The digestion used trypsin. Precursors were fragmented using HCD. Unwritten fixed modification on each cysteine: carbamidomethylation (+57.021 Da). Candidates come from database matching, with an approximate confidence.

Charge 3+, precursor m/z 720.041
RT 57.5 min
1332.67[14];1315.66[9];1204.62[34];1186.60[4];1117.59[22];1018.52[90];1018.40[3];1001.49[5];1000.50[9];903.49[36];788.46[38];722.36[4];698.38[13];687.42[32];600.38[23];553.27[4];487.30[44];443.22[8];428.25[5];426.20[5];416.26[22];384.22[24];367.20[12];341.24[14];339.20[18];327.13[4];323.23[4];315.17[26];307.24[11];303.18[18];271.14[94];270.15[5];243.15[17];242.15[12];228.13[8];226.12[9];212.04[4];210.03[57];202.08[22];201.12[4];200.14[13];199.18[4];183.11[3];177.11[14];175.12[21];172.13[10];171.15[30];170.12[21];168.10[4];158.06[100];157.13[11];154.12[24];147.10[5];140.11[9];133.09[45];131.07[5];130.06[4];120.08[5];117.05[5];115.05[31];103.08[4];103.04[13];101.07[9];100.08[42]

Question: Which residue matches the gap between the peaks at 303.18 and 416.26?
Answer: The residue matching the gap of 113.08 is leucine or isoleucine (L/I), residue mass 113.08.

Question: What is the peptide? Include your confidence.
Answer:
#1 (+43.01)-NLISNLQQSVDDTSLAIQR	0.90

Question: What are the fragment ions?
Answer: 101.07 -> Q immonium; 130.06 -> a1; 158.06 -> b1; 175.12 -> y1; 183.11 -> IS-H2O internal; 200.14 -> NL-CO internal; 201.12 -> IS internal; 202.08 -> SN internal; 228.13 -> NL internal; 242.15 -> LQ internal; 243.15 -> a2; 271.14 -> b2; 303.18 -> y2; 315.17 -> ISN internal; 367.20 -> b3-NH3; 384.22 -> b3; 416.26 -> y3; 428.25 -> LISN internal; 443.22 -> SNLQ internal; 487.30 -> y4; 600.38 -> y5; 687.42 -> y6; 698.38 -> b6; 722.36 -> y13-NH3(2+); 788.46 -> y7; 903.49 -> y8; 1000.50 -> y9-H2O; 1001.49 -> y9-NH3; 1018.52 -> y9; 1117.59 -> y10; 1186.60 -> y11-H2O; 1204.62 -> y11; 1315.66 -> y12-NH3; 1332.67 -> y12

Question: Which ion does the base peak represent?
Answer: You are looking at b1 at m/z 158.06, which corresponds to the first residue (N), charge 1+.

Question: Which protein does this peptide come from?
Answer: Collectin-12 (Colec12, Q8K4Q8), residues 218 to 236.

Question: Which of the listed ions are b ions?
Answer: b1, b2, b3 and b6.

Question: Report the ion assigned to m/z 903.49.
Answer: The ion y8 accounts for m/z 903.49: the last 8 residues (DTSLAIQR), charge 1+.